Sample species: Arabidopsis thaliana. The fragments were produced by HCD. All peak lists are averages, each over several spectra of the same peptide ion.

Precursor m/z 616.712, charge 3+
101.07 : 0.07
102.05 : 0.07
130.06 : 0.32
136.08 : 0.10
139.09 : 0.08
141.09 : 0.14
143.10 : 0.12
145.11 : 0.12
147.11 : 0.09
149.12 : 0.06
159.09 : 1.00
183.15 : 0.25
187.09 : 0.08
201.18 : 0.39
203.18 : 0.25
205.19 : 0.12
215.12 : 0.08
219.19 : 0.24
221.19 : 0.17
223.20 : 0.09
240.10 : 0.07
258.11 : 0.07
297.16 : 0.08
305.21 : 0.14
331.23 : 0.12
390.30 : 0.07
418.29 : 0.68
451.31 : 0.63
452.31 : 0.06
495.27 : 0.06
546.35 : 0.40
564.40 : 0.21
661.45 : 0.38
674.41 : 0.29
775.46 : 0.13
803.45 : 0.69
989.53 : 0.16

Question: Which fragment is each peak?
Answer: 101.07: imm(Q), 102.05: imm(E), 159.09: imm(W), 240.10: int(QE-H2O), 258.11: int(QE), 305.21: tag ion, 331.23: y3²⁺, 390.30: a1, 418.29: b1, 451.31: y1, 452.31: y1 13C, 546.35: b2, 564.40: y2, 661.45: y3, 674.41: b3, 775.46: a4, 803.45: b4, 989.53: b5

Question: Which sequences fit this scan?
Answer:
#1 [iTRAQ8plex]-LQQEWVVPLK[iTRAQ8plex] [99%]